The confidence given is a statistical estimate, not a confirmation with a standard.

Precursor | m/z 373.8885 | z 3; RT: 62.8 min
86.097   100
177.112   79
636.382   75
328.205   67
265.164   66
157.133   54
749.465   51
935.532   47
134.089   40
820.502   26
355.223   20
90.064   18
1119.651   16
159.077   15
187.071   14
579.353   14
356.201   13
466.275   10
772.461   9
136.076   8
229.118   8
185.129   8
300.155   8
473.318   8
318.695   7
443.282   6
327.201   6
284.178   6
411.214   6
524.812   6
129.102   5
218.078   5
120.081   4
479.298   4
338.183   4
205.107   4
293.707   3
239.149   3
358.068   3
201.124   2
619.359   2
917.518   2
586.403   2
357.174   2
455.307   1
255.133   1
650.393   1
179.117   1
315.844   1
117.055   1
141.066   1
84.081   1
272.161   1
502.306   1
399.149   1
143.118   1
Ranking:
1. ALDALGLKRY, 99%
PTMs: none; Formula: C51H86N14O14; Theoretical neutral mass: 1118.6448 Da; Mass error: -1.0 ppm; Share of listed intensity explained: 55%; Backbone bonds with an ion: 8 of 9; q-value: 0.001; Protein match: DNA-directed RNA polymerases I, II, and III subunit RPABC5 (POLR2L, P62875); Residues: 34-43; Taxon: Homo sapiens; Precursor neutral mass: 1118.644 Da
Fragment ions: {"84.08": "imm K-NH3", "86.10": "imm L/I", "136.08": "imm Y", "157.13": "a2", "159.08": "int DA-CO", "185.13": "b2", "187.07": "int DA", "201.12": "int LD-CO", "229.12": "int LD", "272.16": "a3", "300.16": "b3", "318.70": "y5 2+", "338.18": "y2", "357.17": "int DALG", "455.31": "int GLKR", "466.28": "y3", "524.81": "y9 2+", "579.35": "y4", "619.36": "y5-NH3", "636.38": "y5", "749.47": "y6", "820.50": "y7", "917.52": "y8-H2O", "935.53": "y8", "1119.65": "p"}

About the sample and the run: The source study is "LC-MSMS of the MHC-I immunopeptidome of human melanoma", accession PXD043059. Sampled organism(s): Homo sapiens. Recorded for this sample: extract: MHC class I immunoprecipitated peptides. Was there a digestion step? No, the peptides were measured without protease treatment. Spectrometer: orbitrap.